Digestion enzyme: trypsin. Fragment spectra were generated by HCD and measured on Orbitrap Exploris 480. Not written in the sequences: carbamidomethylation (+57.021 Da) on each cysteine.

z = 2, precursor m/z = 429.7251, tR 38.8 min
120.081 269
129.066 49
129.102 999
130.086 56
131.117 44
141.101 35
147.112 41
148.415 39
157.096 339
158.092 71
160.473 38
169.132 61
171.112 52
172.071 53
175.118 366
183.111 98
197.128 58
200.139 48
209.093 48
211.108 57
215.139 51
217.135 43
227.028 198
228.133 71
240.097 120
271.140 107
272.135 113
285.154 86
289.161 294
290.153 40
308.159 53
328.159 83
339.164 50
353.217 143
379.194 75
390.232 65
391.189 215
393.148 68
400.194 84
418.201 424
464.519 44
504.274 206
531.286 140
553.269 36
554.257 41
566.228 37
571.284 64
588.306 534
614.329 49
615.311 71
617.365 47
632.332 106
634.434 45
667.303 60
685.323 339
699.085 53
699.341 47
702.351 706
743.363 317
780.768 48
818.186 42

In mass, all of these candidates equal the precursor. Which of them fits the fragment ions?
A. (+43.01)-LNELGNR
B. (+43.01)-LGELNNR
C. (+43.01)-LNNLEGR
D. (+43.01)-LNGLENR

D, sequence (+43.01)-LNGLENR. Count the b and y ions that match: 6 for A, 4 for B, 5 for C and 9 for D.

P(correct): 90%
Peak annotations: a1 129.102, b1 157.096, y1-NH3 158.092, internal-GL 171.112, internal-NG 172.071, y1 175.118, b2 271.140, y2-NH3 272.135, internal-NGL 285.154, y2 289.161, b3 328.159, y3-H2O 400.194, y3 418.201, y4 531.286, y5-NH3 571.284, y5 588.306, b6-NH3 667.303, y6-NH3 685.323, y6 702.351